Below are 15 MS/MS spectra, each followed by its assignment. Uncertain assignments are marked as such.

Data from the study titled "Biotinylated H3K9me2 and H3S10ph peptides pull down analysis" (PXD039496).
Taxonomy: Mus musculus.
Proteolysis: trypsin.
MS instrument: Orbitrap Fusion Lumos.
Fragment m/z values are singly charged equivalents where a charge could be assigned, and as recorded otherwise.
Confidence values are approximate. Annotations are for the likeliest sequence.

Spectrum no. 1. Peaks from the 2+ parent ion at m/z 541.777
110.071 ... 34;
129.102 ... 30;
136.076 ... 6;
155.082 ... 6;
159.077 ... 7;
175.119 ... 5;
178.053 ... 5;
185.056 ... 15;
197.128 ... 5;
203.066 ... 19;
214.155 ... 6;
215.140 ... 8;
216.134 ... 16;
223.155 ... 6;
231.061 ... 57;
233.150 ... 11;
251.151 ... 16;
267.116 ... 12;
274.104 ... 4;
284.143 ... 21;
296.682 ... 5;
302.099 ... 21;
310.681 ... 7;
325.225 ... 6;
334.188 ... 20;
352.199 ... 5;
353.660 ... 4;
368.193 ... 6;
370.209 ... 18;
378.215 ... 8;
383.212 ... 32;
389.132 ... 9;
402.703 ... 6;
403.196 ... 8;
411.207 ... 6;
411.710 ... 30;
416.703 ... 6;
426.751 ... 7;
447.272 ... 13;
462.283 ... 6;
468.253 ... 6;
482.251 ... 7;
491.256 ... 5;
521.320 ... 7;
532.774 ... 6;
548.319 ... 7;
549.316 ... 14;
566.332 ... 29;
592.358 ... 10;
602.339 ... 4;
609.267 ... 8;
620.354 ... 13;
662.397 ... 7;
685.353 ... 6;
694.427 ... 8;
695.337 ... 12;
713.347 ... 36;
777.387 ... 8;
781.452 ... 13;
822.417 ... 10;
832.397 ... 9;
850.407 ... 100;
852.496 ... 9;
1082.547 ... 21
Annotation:
ion	m/z
y2 +LT	233.150
y3 +H	370.209
y5 +PV	566.332
y6 +K	694.427
y7 +S	781.452
y8 +A	852.496
y8^2+	426.751
b2 +DD	231.061
b3 +A	302.099
b4 +S	389.132
b7 +KPV	713.347
b8 +H	850.407
b9^2+ +L	482.251
y2-18	215.140
y3-18	352.199
y5-18	548.319
b7-18	695.337
b8-18	832.397
b8-18^2+	416.703
a2	203.066
a3	274.104
a7	685.353
a8	822.417
precursor-18^2+	532.774
precursor	1082.547
internal AS	159.077
internal PV	197.128
internal SK	216.134
internal HL-28	223.155
internal HL	251.151
internal KPV	325.225
internal PVH	334.188
internal PVHL	447.272
internal KPVH	462.283
Imm-H	110.071
Candidate: DDASKPVHLT (0.99)
PTMs: none
Bonds covered: 7 of 9
From protein: Large ribosomal subunit protein uL3 (Rpl3, P27659)
Precursor neutral mass: 1081.539 Da
Order not shown by the fragments: P6-V7

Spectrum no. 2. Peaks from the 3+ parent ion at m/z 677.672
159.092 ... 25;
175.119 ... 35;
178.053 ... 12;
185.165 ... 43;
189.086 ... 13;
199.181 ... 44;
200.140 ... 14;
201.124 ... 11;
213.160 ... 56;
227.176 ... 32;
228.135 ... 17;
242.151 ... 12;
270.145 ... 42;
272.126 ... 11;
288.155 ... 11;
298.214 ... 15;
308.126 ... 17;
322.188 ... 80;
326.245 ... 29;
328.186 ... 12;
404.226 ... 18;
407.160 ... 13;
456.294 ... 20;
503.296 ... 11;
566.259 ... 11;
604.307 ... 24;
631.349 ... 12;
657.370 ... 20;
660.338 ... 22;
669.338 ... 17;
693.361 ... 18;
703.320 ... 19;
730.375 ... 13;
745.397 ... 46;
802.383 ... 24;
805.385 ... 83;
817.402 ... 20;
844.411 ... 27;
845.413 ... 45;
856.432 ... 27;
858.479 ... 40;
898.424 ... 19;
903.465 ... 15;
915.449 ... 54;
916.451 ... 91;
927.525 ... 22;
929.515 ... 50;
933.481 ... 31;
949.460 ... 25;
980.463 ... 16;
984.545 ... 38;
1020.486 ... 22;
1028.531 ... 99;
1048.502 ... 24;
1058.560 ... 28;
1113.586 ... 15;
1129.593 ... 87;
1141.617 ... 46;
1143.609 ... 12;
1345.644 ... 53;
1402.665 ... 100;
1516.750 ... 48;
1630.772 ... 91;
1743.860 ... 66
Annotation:
ion	m/z
y1 +R	175.119
y2 +F	322.188
y7	805.385
y8 +K	933.481
y9 +D	1048.502
y12 +PEA	1345.644
y13 +G	1402.665
y15 +DL	1630.772
y16 +I	1743.860
b2 +TS	189.086
b3 +V	288.155
y8-17	916.451
b3-18	270.145
internal EAA	272.126
internal VID	328.186
Candidate: TSVIDLGPEADKPEAADFR (0.99)
PTMs: none
Bonds covered: 10 of 18
From protein: Nucleolar protein 6 (Nol6, Q8R5K4)
Precursor neutral mass: 2029.994 Da
Order not shown by the fragments: T1-S2, D5-L6, P8-A10, P13-D17

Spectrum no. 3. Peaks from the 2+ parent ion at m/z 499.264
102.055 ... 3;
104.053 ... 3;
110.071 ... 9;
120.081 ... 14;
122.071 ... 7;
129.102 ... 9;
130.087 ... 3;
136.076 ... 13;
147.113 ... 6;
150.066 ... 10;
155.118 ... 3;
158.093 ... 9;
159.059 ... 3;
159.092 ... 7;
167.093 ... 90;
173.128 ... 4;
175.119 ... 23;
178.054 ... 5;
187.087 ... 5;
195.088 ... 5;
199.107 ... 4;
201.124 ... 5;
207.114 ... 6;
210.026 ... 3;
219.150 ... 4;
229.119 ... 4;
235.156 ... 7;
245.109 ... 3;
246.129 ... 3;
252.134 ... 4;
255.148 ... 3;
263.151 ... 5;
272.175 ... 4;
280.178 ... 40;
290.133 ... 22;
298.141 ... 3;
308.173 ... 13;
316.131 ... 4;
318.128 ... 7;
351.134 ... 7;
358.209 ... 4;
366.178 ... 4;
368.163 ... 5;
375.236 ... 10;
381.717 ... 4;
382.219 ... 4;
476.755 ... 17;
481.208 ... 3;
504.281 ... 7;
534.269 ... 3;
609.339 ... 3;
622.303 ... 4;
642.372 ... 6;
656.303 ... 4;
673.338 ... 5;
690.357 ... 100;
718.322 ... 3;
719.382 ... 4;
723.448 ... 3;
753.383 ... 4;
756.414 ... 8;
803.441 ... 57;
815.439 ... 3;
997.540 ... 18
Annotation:
ion	m/z
y1 +R	175.119
y3 +SL	375.236
y4 +E	504.281
y5 +W	690.357
y6 +I	803.441
b1 +[Carbamidomethyl]-H	195.088
b2 +I	308.173
y1-17	158.093
y3-17	358.209
y5-17	673.338
a1	167.093
a2	280.178
internal SL-28	173.128
internal SL	201.124
internal WE	316.131
Imm-E	102.055
Imm-H	110.071
Imm-W	159.092
Candidate: [Carbamidomethyl]-HIWESLR (0.50); else H[Carbamidomethyl]IWESLR (0.40)
Same sequence; the site is what is uncertain.
From protein: Pumilio homolog 3 (Pum3, Q8BKS9)
Precursor neutral mass: 996.513 Da

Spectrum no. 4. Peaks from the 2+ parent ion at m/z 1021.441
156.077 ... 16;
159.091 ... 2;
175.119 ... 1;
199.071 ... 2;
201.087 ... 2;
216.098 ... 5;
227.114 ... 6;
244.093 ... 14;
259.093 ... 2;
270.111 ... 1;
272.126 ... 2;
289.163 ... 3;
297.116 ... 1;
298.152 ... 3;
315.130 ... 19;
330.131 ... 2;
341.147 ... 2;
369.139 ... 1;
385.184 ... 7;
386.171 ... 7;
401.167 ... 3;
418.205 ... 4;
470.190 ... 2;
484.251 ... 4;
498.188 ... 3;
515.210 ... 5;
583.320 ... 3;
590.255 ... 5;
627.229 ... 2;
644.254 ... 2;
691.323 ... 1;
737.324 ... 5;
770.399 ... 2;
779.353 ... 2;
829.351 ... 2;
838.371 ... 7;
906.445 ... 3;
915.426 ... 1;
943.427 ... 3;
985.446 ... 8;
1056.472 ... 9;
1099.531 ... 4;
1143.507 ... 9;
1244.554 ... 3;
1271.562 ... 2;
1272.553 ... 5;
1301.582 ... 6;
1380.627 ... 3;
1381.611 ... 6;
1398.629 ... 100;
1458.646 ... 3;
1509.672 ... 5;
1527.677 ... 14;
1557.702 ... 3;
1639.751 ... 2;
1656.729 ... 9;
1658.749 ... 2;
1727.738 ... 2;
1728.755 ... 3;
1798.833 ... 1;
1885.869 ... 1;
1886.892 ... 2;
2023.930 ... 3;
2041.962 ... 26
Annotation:
ion	m/z
y1 +R	175.119
y2 +N	289.163
y3 +E	418.205
y5 +GD	590.255
y6 +F	737.324
y7 +T	838.371
y8 +F	985.446
y9 +A	1056.472
y10 +S	1143.507
y11 +T	1244.554
y12 +G	1301.582
y13 +P	1398.629
y14 +E	1527.677
y15 +E	1656.729
y16 +A	1727.738
b2 +[Carbamidomethyl]-GE	244.093
b3 +A	315.130
b4 +A	386.171
b5 +E	515.210
b6 +E	644.254
y13-18	1380.627
y13-17	1381.611
b3-18	297.116
a2	216.098
internal EA	201.087
internal EE	259.093
internal EAA	272.126
internal AEE	330.131
internal EAAE	401.167
y16 M+1	1728.755
Candidate: [Carbamidomethyl]-GEAAEEPGTSAFTFGDENR (0.50); else GE[Carbamidomethyl]AAEEPGTSAFTFGDENR (0.20); else none of these (0.30)
Same sequence; the site is what is uncertain.
Precursor neutral mass: 2040.867 Da

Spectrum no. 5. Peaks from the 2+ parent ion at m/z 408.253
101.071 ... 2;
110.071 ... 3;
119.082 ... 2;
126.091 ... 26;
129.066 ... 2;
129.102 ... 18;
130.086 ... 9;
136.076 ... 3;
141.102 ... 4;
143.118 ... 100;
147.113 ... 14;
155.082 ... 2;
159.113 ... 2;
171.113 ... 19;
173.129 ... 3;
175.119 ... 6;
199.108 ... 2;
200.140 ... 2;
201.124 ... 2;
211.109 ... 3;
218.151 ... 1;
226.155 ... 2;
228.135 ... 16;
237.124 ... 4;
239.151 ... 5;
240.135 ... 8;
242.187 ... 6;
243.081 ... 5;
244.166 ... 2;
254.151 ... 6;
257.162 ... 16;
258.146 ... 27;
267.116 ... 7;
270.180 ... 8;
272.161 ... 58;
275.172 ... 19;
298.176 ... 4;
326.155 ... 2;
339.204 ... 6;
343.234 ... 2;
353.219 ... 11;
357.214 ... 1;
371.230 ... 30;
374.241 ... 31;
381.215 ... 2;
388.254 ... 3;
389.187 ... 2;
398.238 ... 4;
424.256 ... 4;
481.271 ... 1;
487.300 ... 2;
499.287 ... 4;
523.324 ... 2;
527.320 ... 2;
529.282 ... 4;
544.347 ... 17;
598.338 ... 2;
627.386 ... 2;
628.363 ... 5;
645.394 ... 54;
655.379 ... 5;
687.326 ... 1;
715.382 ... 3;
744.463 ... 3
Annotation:
ion	m/z
y1 +K	147.113
y2 +Q	275.172
y3 +V	374.241
y4^2+ +I	244.166
y6 +SA	645.394
y7 +V	744.463
b2 +AV	171.113
b3 +S	258.146
y1-18	129.102
y1-17	130.086
y2-18	257.162
y3-17	357.214
y6-18	627.386
y6-17	628.363
b3-18	240.135
b5-18	424.256
b6-18	523.324
a2	143.118
internal VQ-28	200.140
internal VQ	228.135
internal SAI-18	254.151
internal SAI	272.161
internal VSAI	371.230
Imm-Q	101.071
Candidate: AVSAIVQK (0.90)
PTMs: none
Bonds covered: 7 of 7
Precursor neutral mass: 814.491 Da
Order not shown by the fragments: none

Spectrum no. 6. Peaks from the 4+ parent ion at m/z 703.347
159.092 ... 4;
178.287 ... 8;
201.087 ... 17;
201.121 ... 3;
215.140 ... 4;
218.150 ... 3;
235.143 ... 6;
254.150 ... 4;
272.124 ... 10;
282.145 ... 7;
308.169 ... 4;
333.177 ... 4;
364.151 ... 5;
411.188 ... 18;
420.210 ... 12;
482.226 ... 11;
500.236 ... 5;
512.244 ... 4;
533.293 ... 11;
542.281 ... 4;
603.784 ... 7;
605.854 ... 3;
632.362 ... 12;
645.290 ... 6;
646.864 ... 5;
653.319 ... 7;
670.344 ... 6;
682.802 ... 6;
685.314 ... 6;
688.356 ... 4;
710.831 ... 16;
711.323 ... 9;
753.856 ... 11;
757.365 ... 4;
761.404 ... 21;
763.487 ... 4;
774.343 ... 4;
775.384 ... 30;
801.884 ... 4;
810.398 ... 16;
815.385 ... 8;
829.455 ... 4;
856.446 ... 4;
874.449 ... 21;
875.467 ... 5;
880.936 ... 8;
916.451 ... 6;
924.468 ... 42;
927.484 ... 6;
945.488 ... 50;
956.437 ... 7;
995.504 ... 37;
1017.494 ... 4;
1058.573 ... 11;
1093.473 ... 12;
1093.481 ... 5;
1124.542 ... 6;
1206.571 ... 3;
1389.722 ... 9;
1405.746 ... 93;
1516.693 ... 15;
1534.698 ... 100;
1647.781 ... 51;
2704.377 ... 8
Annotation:
ion	m/z
y2 +E[Carbamidomethyl]K	333.177
y3 +S	420.210
y4 +L	533.293
b3 +IGH	308.169
b10	1093.473
b11 +I	1206.571
b11^2+	603.784
b12^2+ +V	653.319
b13^2+ +D	710.831
b14 +N	1534.698
b14^3+	512.244
b15 +I	1647.781
b16^2+ +L	880.936
b17^2+ +A	916.451
b14-18	1516.693
b15-18^2+	815.385
Candidate: IGHTGMETEHIVDNILAVSEMLSE[Carbamidomethyl]K (0.70); else none of these (0.30)
Precursor neutral mass: 2809.359 Da

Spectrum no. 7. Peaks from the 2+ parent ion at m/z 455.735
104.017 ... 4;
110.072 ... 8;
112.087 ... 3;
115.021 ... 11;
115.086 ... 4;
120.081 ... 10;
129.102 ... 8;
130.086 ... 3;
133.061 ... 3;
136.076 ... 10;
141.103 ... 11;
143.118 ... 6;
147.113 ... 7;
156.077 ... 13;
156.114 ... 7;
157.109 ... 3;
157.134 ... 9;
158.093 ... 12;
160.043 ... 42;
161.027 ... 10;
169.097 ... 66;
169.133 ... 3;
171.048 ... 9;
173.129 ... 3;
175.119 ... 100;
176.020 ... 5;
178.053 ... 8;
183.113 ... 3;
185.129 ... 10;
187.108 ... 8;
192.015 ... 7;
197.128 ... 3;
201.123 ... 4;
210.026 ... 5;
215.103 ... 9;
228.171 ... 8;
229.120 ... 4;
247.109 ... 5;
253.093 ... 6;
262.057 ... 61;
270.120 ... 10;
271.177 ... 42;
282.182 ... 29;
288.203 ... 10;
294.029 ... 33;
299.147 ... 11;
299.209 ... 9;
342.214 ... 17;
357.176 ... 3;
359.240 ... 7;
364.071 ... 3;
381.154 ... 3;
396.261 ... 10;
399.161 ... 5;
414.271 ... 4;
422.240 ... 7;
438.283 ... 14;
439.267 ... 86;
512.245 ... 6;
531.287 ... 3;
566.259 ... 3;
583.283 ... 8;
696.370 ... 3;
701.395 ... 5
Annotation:
ion	m/z
y1 +H	156.077
y2 +N	270.120
y3 +E	399.161
y4 +L	512.245
y5 +A	583.283
y6 +L	696.370
b2 +VD	215.103
y2-17	253.093
y3-18	381.154
y5-17	566.259
a2	187.108
Imm-H	110.072
Candidate: VDLALENH (0.90)
PTMs: none
Bonds covered: 6 of 7
From protein: Ribosome biogenesis protein NOP53 (Nop53, Q8BK35)
Precursor neutral mass: 909.455 Da
Order not shown by the fragments: V1-D2

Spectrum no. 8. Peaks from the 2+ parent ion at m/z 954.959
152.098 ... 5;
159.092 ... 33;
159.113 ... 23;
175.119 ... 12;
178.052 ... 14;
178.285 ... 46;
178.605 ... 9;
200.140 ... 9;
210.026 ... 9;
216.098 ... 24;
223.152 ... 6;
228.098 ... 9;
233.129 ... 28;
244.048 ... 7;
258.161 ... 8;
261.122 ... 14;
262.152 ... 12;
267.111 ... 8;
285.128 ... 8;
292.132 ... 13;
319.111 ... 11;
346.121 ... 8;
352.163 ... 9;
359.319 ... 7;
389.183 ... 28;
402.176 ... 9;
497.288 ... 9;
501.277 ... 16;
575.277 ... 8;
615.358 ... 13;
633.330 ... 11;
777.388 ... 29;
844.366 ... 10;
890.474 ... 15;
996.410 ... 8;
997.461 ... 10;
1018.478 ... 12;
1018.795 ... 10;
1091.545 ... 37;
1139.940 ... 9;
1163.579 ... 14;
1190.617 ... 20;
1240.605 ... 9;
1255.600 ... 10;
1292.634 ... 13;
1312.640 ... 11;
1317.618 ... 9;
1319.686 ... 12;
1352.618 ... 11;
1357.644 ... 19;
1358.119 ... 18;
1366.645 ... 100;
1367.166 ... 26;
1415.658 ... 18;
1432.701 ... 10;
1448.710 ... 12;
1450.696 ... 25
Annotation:
ion	m/z
y1 +R	175.119
y4 +PTQ	501.277
y7 +FEI	890.474
y9 +NS	1091.545
y10 +V	1190.617
y12 +EE	1448.710
b3 +C[Carbamidomethyl]GQ	346.121
Candidate: C[Carbamidomethyl]GQLEEVNSFEIPTQR at M+2 (0.90)
PTMs: carbamidomethylation on C1
Bonds covered: 7 of 15
From protein: Cell division cycle-associated protein 2 (Cdca2, Q14B71)
Precursor neutral mass: 1907.903 Da (M+2 peak)
Order not shown by the fragments: C1-Q3, N8-S9, F10-I12, P13-Q15

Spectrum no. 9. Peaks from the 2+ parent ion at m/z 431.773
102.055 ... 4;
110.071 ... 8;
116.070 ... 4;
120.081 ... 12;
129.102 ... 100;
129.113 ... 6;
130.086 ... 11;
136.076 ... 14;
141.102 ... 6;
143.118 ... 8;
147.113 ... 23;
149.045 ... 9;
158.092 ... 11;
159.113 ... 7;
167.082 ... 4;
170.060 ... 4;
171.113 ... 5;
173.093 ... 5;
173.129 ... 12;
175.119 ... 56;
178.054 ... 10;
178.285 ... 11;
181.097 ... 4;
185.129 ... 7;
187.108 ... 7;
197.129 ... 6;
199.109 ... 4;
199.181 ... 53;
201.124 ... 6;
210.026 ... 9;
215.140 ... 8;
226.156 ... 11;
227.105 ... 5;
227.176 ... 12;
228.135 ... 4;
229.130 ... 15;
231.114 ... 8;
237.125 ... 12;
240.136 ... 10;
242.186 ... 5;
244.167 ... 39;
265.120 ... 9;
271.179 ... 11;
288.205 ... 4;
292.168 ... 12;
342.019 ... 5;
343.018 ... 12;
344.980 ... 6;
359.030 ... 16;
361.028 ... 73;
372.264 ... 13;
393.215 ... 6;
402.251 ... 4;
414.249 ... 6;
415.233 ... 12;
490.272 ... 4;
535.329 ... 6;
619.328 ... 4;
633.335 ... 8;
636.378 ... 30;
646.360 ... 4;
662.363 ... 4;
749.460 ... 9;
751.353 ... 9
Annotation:
ion	m/z
y1 +K	147.113
y2 +P	244.167
y3 +K	372.264
y4 +Y	535.329
y5 +T	636.378
y6 +L	749.460
b2 +LL	227.176
y1-18	129.102
y1-17	130.086
y2-18	226.156
a2	199.181
internal TYK	393.215
internal TYKP	490.272
Imm-Y	136.076
Candidate: LLTYKPK (0.99)
PTMs: none
Bonds covered: 6 of 6
From protein: Midasin (Mdn1, A2ANY6)
Precursor neutral mass: 861.531 Da
Order not shown by the fragments: none

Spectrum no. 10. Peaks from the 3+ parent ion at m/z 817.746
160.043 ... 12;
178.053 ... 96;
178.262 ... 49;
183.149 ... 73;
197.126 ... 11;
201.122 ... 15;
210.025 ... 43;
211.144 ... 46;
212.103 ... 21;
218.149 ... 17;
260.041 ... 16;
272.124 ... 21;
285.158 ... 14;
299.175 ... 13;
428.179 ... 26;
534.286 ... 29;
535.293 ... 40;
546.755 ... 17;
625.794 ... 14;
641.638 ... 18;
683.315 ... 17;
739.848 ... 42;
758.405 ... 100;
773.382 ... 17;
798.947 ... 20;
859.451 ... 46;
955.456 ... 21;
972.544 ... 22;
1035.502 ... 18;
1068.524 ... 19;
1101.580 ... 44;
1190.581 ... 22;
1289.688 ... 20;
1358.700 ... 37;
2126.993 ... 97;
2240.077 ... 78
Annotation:
ion	m/z
y2 +AK	218.149
y7	758.405
y8 +T	859.451
y9 +I	972.544
y10 +E	1101.580
y13 +GTV	1358.700
y19^2+	1035.502
y20 +G	2126.993
y21 +L	2240.077
b2 +LP	211.144
b9	955.456
b10^2+ +H	546.755
b12^2+ +GT	625.794
b14^2+ +VE	739.848
y2-17	201.122
a2	183.149
internal PN	212.103
internal PNTD	428.179
Candidate: LPLGC[Carbamidomethyl]SPETHGTVEITPNTDLAK at M+1 (0.99)
PTMs: carbamidomethylation on C5
Bonds covered: 11 of 22
From protein: Shugoshin 2A (Sgo2a, Q7TSY8)
Precursor neutral mass: 2450.216 Da (M+1 peak)
Order not shown by the fragments: L1-P2, C5-T9, G11-T12, P17-L21, A22-K23

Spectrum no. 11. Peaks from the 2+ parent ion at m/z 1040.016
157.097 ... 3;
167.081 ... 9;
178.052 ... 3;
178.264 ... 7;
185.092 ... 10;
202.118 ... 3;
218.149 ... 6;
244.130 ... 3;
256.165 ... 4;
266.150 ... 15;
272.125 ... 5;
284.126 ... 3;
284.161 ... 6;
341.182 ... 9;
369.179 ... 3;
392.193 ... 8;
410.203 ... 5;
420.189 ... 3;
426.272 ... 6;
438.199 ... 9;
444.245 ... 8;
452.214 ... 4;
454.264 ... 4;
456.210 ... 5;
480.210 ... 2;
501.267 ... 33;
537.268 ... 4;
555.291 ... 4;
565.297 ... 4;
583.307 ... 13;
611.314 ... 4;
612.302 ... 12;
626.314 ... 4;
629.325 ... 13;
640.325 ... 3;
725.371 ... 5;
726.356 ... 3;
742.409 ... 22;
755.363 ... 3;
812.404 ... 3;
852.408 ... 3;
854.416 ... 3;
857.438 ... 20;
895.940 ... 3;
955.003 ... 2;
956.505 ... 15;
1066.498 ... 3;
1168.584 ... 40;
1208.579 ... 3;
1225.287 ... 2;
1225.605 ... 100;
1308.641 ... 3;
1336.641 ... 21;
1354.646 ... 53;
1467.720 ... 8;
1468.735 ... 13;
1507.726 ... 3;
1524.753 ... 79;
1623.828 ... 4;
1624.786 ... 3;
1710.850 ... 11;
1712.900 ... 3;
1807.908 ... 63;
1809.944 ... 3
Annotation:
ion	m/z
y9	956.505
y11 +PN[Deamidated]	1168.584
y12 +G	1225.605
y13 +E	1354.646
y14 +L	1467.720
y15 +G	1524.753
y16 +V	1623.828
y16^2+	812.404
y17 +S	1710.850
y18 +P	1807.908
b3 +GDV	272.125
b4 +P	369.179
b5 +S	456.210
b7 +VG	612.302
b8 +L	725.371
b9 +E	854.416
y12-17	1208.579
y13-18	1336.641
y15-17	1507.726
y18-17^2+	895.940
b5-18	438.199
b6-18	537.268
a3	244.130
a4	341.182
internal VG	157.097
internal PS-18	167.081
internal PS	185.092
internal VPS-18	266.150
internal EGP	284.126
internal VPS	284.161
internal PSVGL	454.264
internal PSVGLE	583.307
y14 M+1	1468.735
Candidate: GDVPSVGLEGPN[Deamidated]IDLQGPEGK (0.85); else none of these (0.15)
PTMs: deamidation on N12
Bonds covered: 9 of 20
From protein: AHNAK nucleoprotein (Ahnak, E9Q616)
Precursor neutral mass: 2078.017 Da
Order not shown by the fragments: G1-V3, P11-N12, I13-K21

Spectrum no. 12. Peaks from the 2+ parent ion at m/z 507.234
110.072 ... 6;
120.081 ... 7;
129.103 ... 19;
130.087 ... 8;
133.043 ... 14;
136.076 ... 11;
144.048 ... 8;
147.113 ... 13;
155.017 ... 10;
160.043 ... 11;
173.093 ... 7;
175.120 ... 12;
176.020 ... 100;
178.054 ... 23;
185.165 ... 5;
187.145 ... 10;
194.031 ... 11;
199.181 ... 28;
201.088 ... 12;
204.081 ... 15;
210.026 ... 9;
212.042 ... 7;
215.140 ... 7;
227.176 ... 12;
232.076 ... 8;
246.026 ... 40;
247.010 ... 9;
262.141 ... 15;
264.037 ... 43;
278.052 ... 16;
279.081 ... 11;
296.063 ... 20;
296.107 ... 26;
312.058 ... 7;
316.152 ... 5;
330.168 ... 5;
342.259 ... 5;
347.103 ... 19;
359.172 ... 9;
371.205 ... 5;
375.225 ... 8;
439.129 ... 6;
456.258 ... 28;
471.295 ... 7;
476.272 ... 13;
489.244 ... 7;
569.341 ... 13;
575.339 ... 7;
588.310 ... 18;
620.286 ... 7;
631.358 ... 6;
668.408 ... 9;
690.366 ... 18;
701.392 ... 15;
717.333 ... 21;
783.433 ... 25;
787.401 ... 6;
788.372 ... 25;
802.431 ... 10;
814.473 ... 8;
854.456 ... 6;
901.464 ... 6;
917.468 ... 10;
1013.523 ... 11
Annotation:
ion	m/z
y1 +K	147.113
y2 +D	262.141
y3 +L	375.225
y4 +T	476.272
y5 +V	575.339
y6 +D	690.366
b3 +C[Carbamidomethyl]YD	439.129
y1-18	129.103
y1-17	130.087
a1	133.043
a2	296.107
Imm-Y	136.076
Candidate: C[Carbamidomethyl]YDVTLDK (0.95)
PTMs: carbamidomethylation on C1
Bonds covered: 6 of 7
From protein: Large ribosomal subunit protein mL39 (Mrpl39, Q9JKF7)
Precursor neutral mass: 1012.453 Da
Order not shown by the fragments: C1-Y2

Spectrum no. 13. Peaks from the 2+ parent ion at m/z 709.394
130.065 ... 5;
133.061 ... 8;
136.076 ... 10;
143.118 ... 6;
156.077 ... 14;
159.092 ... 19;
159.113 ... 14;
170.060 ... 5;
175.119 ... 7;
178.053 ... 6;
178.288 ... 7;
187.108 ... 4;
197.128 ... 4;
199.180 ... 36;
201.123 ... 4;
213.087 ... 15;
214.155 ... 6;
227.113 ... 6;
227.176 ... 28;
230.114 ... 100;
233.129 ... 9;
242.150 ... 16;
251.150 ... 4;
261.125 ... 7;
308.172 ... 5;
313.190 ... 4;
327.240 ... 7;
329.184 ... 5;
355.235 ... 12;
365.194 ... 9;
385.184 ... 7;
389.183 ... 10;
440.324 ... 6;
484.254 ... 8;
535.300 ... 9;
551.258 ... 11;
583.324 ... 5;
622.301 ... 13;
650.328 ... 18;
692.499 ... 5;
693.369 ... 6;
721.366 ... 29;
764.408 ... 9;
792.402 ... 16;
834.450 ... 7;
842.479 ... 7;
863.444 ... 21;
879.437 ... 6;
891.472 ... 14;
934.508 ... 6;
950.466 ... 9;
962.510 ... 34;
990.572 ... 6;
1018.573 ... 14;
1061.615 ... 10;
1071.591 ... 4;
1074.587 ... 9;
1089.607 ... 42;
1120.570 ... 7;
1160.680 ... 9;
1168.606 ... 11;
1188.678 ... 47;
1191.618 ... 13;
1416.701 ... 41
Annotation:
ion	m/z
y1 +N	133.061
y2 +P	230.114
y3 +V	329.184
y8	764.408
y9 +D	879.437
y10 +A	950.466
y12 +GL	1120.570
y13 +A	1191.618
b2 +LL	227.176
b4 +AG	355.235
b11	1018.573
b12 +A	1089.607
b13 +V	1188.678
y2-17	213.087
b12-18	1071.591
a2	199.180
a4	327.240
a11	990.572
a12	1061.615
a13	1160.680
internal VP	197.128
internal LAG	242.150
internal LGH	308.172
internal AGLA	313.190
internal GLGH	365.194
Candidate: LLAGLADGLGHAVPN (0.99)
PTMs: none
Bonds covered: 10 of 14
From protein: Large ribosomal subunit protein mL50 (Mrpl50, Q8VDT9)
Precursor neutral mass: 1416.773 Da
Order not shown by the fragments: G8-H11

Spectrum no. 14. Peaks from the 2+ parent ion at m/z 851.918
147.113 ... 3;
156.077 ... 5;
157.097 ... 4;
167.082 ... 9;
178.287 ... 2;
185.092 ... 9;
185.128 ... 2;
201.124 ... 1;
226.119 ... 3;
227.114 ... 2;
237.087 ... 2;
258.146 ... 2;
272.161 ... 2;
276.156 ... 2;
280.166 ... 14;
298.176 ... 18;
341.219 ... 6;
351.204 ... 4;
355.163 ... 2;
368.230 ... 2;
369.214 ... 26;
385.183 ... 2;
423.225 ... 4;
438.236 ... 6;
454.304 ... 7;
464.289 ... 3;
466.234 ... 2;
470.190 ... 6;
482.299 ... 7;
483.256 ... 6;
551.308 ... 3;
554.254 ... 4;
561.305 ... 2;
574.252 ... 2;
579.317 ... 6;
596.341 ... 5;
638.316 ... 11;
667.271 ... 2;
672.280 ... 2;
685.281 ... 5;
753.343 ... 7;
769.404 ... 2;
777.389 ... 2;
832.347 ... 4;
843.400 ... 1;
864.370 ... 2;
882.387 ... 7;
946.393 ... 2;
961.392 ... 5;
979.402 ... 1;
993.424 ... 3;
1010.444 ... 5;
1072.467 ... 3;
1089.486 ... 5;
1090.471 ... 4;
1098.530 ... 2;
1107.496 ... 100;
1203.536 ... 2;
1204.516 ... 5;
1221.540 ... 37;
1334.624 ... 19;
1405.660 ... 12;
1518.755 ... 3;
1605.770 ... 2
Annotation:
ion	m/z
y1 +K	147.113
y2 +E	276.156
y3 +F	423.225
y5 +SQ	638.316
y6 +D	753.343
y7 +E	882.387
y8 +Q	1010.444
y9 +P	1107.496
y9^2+	554.254
y10 +N	1221.540
y11 +L	1334.624
y12 +A	1405.660
y13 +L	1518.755
y14 +S	1605.770
b2 +PS	185.092
b3 +L	298.176
b4 +A	369.214
b5 +L	482.299
b6 +N	596.341
y2-18	258.146
y7-18	864.370
y8-17	993.424
y9-18	1089.486
y9-17	1090.471
y10-18	1203.536
y10-17	1204.516
b2-18	167.082
b3-18	280.166
b4-18	351.204
b5-18	464.289
b6-17	579.317
a2	157.097
a4	341.219
a5	454.304
precursor-17^2+	843.400
internal LA	185.128
internal SL	201.124
internal PQ	226.119
internal SLA	272.161
internal PQE	355.163
internal PQED	470.190
internal PQEDSQ	685.281
Candidate: PSLALNPQEDSQFEK (0.99)
PTMs: none
Bonds covered: 13 of 14
From protein: MKI67 FHA domain-interacting nucleolar phosphoprotein (Nifk, Q91VE6)
Precursor neutral mass: 1701.821 Da
Order not shown by the fragments: S11-Q12

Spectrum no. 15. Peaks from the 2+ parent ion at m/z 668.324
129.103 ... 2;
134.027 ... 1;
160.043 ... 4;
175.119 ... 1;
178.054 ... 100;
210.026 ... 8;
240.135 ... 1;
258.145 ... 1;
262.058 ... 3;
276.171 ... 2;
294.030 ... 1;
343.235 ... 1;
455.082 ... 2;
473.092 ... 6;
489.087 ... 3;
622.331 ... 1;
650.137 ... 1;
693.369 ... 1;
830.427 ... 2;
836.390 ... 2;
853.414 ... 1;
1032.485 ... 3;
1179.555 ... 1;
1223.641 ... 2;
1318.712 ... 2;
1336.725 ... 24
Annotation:
ion	m/z
y1 +R	175.119
y6	622.331
y7 +A	693.369
y8 +H	830.427
y10 +SD	1032.485
y11 +F	1179.555
a1	129.103
a2	276.171
Candidate: [Carbamidomethyl]-VFSDHAGYLGGR (0.40); else none of these (0.60)
Precursor neutral mass: 1334.633 Da